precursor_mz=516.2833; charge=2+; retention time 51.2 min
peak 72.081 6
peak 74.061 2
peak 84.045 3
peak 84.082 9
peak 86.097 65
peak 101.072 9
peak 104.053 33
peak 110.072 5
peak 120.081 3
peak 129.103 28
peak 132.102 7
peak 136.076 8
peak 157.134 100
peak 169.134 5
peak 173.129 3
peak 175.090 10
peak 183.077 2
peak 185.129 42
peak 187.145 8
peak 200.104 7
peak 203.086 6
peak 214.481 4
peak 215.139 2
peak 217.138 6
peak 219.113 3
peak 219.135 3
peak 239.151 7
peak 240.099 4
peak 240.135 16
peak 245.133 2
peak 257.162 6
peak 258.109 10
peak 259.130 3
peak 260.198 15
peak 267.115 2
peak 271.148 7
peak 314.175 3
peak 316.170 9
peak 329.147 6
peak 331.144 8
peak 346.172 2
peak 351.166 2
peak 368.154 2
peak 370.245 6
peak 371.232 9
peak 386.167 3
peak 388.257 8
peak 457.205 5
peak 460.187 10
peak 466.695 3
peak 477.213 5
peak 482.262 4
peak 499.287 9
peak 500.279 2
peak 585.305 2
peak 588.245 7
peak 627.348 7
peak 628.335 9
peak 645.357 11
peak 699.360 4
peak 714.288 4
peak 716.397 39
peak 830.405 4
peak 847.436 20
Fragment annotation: 132.102: y1, 260.198: y2, 388.257: y3, 645.357: y5, 716.397: y6, 847.436: y7, 185.129: b2, 316.170: b3, 370.245: y3-H2O, 371.232: y3-NH3, 499.287: y4-H2O, 627.348: y5-H2O, 628.335: y5-NH3, 314.175: y5-H2O^2+, 830.405: y7-NH3, 157.134: a2, 175.090: internal MA-CO, 200.104: internal AQ, 203.086: internal MA, 217.138: internal LM-CO, 240.099: internal QE-H2O, 245.133: internal LM, 257.162: internal QK, 258.109: internal QE, 329.147: internal AQE, 331.144: internal MAQ, 386.167: internal QEQ, 457.205: internal AQEQ, 460.187: internal MAQE, 84.045: Imm-E-H2O, 84.082: Imm-K-NH3, 86.097: Imm-L/I, 101.072: Imm-Q, 104.053: Imm-M
Putative peptide: ALMAQEQKL [secure]
Explained intensity: 76%; Bonds covered: 6 of 8; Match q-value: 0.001; Organism: Homo sapiens; Residues the ladder does not order: A1-L2, Q5-E6

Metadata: Sample: Homo sapiens. Experimental condition: extract: MHC class I immunoprecipitated peptides. Keep in mind that nobody digested this sample with a protease before measuring it. Instrument | orbitrap.